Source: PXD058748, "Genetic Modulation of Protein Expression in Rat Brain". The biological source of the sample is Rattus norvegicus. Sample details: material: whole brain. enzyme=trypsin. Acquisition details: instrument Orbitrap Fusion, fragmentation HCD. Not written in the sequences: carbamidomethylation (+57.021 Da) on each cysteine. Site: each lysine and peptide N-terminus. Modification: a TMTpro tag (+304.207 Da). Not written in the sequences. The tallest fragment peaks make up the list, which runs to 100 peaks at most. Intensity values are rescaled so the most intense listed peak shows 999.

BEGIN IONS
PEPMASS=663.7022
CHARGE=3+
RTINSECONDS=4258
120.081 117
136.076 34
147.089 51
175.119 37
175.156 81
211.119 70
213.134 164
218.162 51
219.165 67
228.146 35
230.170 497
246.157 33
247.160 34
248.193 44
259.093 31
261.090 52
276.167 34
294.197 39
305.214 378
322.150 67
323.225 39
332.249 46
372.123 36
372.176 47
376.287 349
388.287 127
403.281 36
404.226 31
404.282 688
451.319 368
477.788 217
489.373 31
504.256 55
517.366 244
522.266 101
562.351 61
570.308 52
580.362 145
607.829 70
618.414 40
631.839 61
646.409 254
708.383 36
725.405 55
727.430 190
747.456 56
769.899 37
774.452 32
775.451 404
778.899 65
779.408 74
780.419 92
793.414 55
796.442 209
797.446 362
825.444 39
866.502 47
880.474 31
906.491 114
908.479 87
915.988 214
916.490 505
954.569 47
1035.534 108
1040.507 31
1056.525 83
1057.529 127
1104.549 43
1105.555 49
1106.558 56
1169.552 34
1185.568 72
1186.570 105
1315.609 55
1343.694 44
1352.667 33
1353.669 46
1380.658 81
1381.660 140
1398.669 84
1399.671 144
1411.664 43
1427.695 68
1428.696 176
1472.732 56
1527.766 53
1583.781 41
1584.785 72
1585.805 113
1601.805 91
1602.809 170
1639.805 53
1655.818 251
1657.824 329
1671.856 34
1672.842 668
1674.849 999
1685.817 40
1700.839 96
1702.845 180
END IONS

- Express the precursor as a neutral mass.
  1988.085 Da [(m/z − 1.00728) × 3].

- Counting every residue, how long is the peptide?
  It contains 11 residues.

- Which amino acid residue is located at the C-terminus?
  Lysine [K].

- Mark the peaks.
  {"y1": 451.32, "y2": 580.36, "y3": 727.43, "y5": 954.57, "y5^2+": 477.79, "y7^2+": 607.83, "y8": 1343.69, "y9": 1472.73, "y10^2+": 793.41, "b1": 404.28, "b2": 517.37, "b3": 646.41, "b4": 775.45, "b5": 906.49, "b6": 1035.53, "b8^2+": 631.84, "b10^2+": 769.90, "y2-18": 562.35, "y4-17": 866.50, "a1": 376.29, "a2": 489.37, "a3": 618.41, "a4": 747.46, "internal LEE": 372.18, "internal EARF": 504.26, "imm F": 120.08, "tag ion": 305.21}

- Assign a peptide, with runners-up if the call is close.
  {"VLEEMEARFEK": 0.99}

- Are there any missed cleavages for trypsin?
  Yes; the enzyme missed 1, after R8.

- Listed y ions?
  y1, y2, y3, y5, y7, y8, y9 and y10.

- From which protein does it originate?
  Protein lin-7 homolog A (Lin7a, Q9Z250), residues 192 to 202; the same sequence is also encoded elsewhere (other genes: 1).